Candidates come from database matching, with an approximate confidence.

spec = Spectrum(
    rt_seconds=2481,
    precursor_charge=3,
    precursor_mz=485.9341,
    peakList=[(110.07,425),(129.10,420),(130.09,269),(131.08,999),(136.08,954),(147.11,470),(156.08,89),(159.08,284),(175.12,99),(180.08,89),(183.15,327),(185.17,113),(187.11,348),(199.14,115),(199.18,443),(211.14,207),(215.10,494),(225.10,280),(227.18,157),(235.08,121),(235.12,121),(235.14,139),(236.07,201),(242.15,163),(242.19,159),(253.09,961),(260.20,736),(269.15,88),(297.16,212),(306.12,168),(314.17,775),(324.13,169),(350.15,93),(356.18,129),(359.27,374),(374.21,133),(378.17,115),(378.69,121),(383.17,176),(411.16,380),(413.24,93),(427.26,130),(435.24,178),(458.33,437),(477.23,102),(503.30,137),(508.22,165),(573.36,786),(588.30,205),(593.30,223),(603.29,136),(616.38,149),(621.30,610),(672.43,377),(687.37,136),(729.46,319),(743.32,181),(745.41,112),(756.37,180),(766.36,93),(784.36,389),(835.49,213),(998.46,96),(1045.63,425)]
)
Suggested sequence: SADHPLYVDVVLK, probability 99%
Mods: none
Formula: C67H106N16O20
Calculated monoisotopic mass: 1454.7769 Da
Error: +2.4 ppm
From protein: Interleukin-17 receptor A (IL17RA, Q96F46)
Protein's organism: Homo sapiens
Measured neutral mass: 1454.780 Da
Annotation: y1 at 147.11; y2 at 260.20; y3 at 359.27; y4 at 458.33; y5 at 573.36; y6 at 672.43; y7 at 835.49; y9 at 1045.63; b2 at 159.08; b4 at 411.16; b5 at 508.22; b6 at 621.30; b7 at 784.36; b9 at 998.46; y1-H2O at 129.10; y1-NH3 at 130.09; y2-H2O at 242.19; b6-H2O at 603.29; b7-H2O at 766.36; a2 at 131.08; a4 at 383.17; a6 at 593.30; a7 at 756.37; int. PL-CO at 183.15; int. VD-CO at 187.11; int. VV at 199.14; int. PL at 211.14; int. VD at 215.10; int. DH-CO at 225.10; int. HP at 235.12; int. DH at 253.09; int. VDV at 314.17; int. ADH at 324.13; int. DHP at 350.15; int. PLY at 374.21; int. YVD at 378.17; int. VDVV at 413.24; int. DVVL at 427.26; int. YVDV at 477.23; int. PLYVD at 588.30; int. PLYVDV at 687.37; imm. H at 110.07; imm. Y at 136.08

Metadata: The biological source of the sample is Homo sapiens. Which fragmentation method? HCD.